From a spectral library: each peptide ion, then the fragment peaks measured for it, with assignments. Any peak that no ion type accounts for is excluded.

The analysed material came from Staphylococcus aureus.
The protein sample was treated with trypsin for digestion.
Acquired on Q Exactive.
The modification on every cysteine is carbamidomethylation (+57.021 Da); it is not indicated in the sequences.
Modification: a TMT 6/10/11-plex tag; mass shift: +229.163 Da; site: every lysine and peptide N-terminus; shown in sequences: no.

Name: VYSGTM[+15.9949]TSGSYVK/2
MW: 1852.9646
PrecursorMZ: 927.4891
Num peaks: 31
136.076 65 Y immonium
230.170 999 tag ion
301.243 649 a1
329.238 789 b1
376.275 731 y1
464.307 190 a2
475.344 278 y2
492.301 390 b2
551.338 121 a3
579.333 240 b3
636.355 132 b4
638.407 204 y3
709.407 173 a5
737.402 224 b5
782.460 244 y5
820.440 113 b6-CH4SO
869.492 381 y6
918.482 56 precursor-H2O^2
921.487 85 b7-CH4SO
970.540 225 y7
1008.518 76 b8-CH4SO
1053.578 200 y8-CH4SO
1065.540 56 b9-CH4SO
1152.572 143 b10-CH4SO
1154.625 94 y9-CH4SO
1211.646 204 y10-CH4SO
1298.678 289 y11-CH4SO
1315.635 139 b11-CH4SO
1414.703 169 b12-CH4SO
1461.740 467 y12-CH4SO
1525.738 68 y12
Reliability: 0.99

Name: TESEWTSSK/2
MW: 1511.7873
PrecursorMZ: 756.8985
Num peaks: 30
230.170 999 tag ion
303.223 114 a1
331.218 187 b1
376.276 216 y1
432.266 103 a2
460.260 298 b2
463.308 197 y2
519.299 52 a3
547.293 156 b3
550.340 321 y3
648.340 164 a4
651.388 367 y4
658.323 39 b4-H2O
676.335 537 b4
834.418 131 a5
837.467 360 y5
862.414 267 b5
935.467 42 a6
945.452 60 b6-H2O
963.462 202 b6
966.509 108 y6
1022.502 30 a7
1032.480 57 b7-H2O
1050.494 105 b7
1053.541 252 y7
1109.529 31 a8
1119.515 53 b8-H2O
1137.526 78 b8
1164.571 30 y8-H2O
1182.584 157 y8
Reliability: 0.99

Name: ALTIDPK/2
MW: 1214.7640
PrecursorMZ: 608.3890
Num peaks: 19
230.170 232 tag ion
273.212 65 a1
301.207 169 b1
376.275 65 y1
386.296 37 a2
414.291 120 b2
473.328 999 y2
487.344 16 a3
497.329 19 b3-H2O
515.339 142 b3
588.355 42 y3
600.428 18 a4
610.412 24 b4-H2O
628.423 57 b4
701.440 19 y4
725.439 13 b5-H2O
743.449 542 b5
802.487 31 y5
915.571 24 y6
Reliability: 0.99